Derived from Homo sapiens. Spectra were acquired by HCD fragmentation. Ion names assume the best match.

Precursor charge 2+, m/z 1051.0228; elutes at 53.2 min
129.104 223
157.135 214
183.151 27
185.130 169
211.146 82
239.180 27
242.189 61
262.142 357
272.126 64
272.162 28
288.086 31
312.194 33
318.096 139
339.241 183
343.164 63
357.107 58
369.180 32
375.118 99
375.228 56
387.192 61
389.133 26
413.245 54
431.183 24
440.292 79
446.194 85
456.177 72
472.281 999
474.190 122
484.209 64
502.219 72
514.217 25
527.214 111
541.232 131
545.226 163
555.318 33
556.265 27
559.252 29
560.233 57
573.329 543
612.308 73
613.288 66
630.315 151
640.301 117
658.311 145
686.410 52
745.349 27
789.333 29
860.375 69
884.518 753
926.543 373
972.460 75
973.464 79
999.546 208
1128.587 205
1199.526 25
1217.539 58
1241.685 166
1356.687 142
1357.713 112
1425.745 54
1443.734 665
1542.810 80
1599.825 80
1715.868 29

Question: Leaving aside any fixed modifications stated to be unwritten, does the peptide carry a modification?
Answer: No reportable modification.

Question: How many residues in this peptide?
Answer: Peptide length = 20 residues.

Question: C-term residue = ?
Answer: Residue: aspartate (D).

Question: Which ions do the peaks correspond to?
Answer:
  157.14 a2
  183.15 int PL-CO
  185.13 b2
  211.15 int PL
  242.19 int LK
  262.14 y2
  272.13 int DGV
  272.16 b3
  288.09 int DDG
  312.19 int PTL
  318.10 int SDD
  339.24 int PLK
  369.18 b4-H2O
  375.12 int SDDG
  375.23 y3
  387.19 b4
  413.25 int PTLT
  431.18 int LSDD
  440.29 int TPLK
  472.28 y4
  484.21 b5-H2O
  502.22 b5
  541.23 b6-H2O
  555.32 y5-H2O
  573.33 y5
  630.32 a7
  640.30 b7-H2O
  658.31 b7
  686.41 y6
  745.35 b8
  860.38 b9
  884.52 y8
  973.46 b10
  999.55 y9
  1128.59 y10
  1199.53 b12-H2O
  1217.54 b12
  1241.69 y11
  1443.73 y13
  1542.81 y14
  1599.83 y15

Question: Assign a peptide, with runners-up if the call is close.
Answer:
#1 ALSDDGVSDLEDPTLTPLKD, near certain

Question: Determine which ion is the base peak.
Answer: It is y4 at m/z 472.281: the last 4 residues (PLKD), charge 1+.

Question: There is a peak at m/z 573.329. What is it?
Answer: m/z: 573.329 | Ion: y5 | Description: the last 5 residues (TPLKD), charge 1+